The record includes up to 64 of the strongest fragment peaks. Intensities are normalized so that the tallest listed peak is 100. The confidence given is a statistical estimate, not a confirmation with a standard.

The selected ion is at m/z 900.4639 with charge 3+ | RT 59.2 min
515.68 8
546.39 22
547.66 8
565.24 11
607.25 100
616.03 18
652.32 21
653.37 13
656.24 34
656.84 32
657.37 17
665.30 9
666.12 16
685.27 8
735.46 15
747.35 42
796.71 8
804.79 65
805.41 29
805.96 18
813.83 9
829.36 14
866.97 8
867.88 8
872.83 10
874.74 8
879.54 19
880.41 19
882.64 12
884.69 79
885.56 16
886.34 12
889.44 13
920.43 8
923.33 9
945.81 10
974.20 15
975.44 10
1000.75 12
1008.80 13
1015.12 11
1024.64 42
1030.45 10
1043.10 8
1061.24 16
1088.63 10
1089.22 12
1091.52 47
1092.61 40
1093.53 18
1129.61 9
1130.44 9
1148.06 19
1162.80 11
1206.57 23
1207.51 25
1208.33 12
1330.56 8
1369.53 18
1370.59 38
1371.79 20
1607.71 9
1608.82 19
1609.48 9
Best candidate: (+229.16)-LYHEEEVTVYDPQDVEFK(+229.16) selected as M+1
Estimated confidence: 0.75
Peak annotations: y3 = 652.32, y7 = 1091.52, y7++ = 546.39, y8 = 1206.57, y9 = 1369.53, y9++ = 685.27, b6 = 1030.45, b6++ = 515.68, b7 = 1129.61, b7++ = 565.24, b8++ = 616.03, b9++ = 665.30, b10++ = 747.35, b11 = 1607.71, b11++ = 804.79, b16++ = 1088.63, b9-H2O++ = 656.24, b15-H2O++ = 1015.12, y7 isotope = 1092.61

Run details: The sample under study is from Escherichia coli. Sample conditions: strain: DH5-alpha; material: cell lysate digest; medium: LB broth. Digestion: trypsin. Spectra from Orbitrap Fusion, fragmentation method CID. Low-resolution MS/MS; allow 0.5 m/z on fragment masses.